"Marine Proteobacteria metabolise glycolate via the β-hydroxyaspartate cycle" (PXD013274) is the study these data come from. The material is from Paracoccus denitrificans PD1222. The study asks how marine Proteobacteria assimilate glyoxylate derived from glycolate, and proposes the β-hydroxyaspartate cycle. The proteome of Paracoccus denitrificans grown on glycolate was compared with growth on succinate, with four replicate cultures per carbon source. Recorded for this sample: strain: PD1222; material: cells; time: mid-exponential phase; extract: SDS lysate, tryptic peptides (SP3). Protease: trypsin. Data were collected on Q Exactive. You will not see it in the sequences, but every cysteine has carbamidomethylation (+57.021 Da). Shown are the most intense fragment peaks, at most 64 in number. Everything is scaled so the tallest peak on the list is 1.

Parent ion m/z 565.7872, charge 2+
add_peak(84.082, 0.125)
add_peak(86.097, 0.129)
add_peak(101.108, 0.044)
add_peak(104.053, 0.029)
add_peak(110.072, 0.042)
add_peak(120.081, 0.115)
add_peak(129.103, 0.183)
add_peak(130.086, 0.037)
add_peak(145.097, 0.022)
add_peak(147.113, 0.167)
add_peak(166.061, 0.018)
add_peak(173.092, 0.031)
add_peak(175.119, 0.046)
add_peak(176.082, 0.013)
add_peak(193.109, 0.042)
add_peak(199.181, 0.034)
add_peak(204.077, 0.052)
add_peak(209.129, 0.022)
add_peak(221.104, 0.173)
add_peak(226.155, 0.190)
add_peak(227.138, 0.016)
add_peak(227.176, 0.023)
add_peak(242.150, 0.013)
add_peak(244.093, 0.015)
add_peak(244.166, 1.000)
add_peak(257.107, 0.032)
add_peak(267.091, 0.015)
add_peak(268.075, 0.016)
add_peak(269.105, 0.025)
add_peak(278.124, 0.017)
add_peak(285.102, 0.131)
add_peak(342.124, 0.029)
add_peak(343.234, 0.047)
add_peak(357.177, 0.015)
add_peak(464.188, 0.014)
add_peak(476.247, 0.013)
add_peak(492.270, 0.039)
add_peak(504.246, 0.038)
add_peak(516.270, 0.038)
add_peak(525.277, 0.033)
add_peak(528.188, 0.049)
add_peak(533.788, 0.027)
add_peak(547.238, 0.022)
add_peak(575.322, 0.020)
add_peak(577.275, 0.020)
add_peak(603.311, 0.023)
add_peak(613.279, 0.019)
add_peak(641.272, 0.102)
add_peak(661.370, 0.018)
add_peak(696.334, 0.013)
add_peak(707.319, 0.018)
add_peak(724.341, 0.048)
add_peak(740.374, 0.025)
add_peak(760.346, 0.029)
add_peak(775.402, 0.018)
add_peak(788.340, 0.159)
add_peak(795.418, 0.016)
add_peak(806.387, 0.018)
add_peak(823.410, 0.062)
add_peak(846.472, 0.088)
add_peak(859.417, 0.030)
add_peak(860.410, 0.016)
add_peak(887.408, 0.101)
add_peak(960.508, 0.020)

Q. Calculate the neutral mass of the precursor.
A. The expression (m/z − 1.00728) × 2 evaluates to 1129.560 Da.

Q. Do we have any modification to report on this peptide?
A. Reportable modification: yes; oxidation on M1.

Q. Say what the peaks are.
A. 84.082 Imm-K-NH3, 86.097 Imm-L/I, 101.108 Imm-K, 104.053 Imm-M, 110.072 Imm-H, 120.081 Imm-F, 129.103 y1-H2O+, 130.086 y1-NH3+, 147.113 y1+, 221.104 b2-CH4SO+, 226.155 y2-H2O+, 227.138 y2-NH3+, 244.093 int. GGE, 244.166 y2+, 257.107 a2+, 267.091 b2-H2O+, 278.124 b3-CH4SO+, 285.102 b2+, 342.124 b3+, 343.234 y3+, 357.177 int. GGEI, 464.188 b5-CH4SO+, 492.270 y9++, 528.188 b5+, 533.788 p-CH4SO++, 577.275 b6-CH4SO+, 613.279 a6+, 641.272 b6+, 724.341 b7-CH4SO+, 760.346 a7+, 788.340 b7+, 823.410 b8-CH4SO+, 846.472 y8+, 859.417 a8+, 887.408 b8+

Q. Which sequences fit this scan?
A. M(ox)HGGEIFVPK
Conf.: 0.99

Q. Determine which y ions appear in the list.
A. y1, y2, y3, y8 and y9.

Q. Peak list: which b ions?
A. b2, b3, b5, b6, b7 and b8.

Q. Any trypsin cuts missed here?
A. No, none.

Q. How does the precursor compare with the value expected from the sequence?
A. Against the calculated m/z of 565.7868, the error is +0.7 ppm.